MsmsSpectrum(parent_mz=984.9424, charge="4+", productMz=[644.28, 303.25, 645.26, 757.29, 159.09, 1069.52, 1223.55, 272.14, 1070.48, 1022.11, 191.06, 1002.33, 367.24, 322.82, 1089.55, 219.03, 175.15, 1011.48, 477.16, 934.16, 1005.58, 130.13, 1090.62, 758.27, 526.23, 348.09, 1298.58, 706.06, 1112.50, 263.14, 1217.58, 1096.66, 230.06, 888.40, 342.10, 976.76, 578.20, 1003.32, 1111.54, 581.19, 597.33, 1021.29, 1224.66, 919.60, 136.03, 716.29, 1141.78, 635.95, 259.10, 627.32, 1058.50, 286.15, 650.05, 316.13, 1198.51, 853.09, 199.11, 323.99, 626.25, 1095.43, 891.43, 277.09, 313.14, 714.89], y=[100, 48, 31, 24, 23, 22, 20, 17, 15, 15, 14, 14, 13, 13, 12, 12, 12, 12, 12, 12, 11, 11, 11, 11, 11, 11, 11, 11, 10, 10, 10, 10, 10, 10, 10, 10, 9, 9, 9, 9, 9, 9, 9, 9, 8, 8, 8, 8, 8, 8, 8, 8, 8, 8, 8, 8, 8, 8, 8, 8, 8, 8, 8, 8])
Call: unassigned
Observed mass: 3935.740 Da

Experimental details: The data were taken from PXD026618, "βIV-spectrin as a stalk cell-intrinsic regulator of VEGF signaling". In terms of species, the sample is from Mus musculus. Sample conditions: material: endothelial cells. The data come from Orbitrap Fusion Lumos. Fragments were measured at unit resolution, so match them within 0.5 m/z.